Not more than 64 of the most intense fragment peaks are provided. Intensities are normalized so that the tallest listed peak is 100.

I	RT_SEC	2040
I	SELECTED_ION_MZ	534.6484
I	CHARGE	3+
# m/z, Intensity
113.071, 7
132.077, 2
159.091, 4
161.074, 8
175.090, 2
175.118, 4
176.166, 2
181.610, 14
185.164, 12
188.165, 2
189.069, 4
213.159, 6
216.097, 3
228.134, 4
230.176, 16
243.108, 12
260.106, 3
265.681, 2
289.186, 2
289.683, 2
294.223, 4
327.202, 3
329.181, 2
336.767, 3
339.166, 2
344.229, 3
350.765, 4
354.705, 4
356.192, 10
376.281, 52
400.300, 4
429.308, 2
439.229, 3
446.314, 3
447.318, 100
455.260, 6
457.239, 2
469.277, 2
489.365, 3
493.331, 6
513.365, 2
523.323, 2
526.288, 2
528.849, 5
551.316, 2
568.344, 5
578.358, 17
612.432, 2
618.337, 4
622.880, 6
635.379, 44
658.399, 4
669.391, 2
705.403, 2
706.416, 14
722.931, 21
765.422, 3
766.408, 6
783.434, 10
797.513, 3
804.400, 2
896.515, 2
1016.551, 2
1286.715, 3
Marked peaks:
  376.281 y1
  447.318 y2
  578.358 y3
  289.683 y3 2+
  635.379 y4
  706.416 y5
  213.159 b2
  327.202 b3
  455.260 b4
  568.344 b5
  669.391 b6
  783.434 b8
  896.515 b9
  618.337 y4-NH3
  551.316 b5-NH3
  765.422 b8-H2O
  766.408 b8-NH3
  185.164 a2
  161.074 int GM-CO
  189.069 int GM
  216.097 int TGG
  228.134 int IN
  243.108 int NQ
  260.106 int AGM
  329.181 int LTGG
  356.192 int INQ
  457.239 int NQLT
  469.277 int INQL
Candidate sequences:
1) VINQLTGGLAGMAK[+229.1629] (0.99)
Modifications: a TMT 6/10/11-plex tag on K14 | Matched intensity: 69% | Organism: Escherichia coli | Measured neutral mass: 1600.923 Da | Order not fixed by the main ion series: V1-I2

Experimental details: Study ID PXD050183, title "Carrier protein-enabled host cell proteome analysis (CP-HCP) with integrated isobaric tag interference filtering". The sample is from Escherichia coli. Sample conditions: strain: DH5-alpha; material: cell lysate digest; medium: LB broth. Digestion of the proteins employed trypsin. Data were collected with HCD fragmentation on Orbitrap Fusion.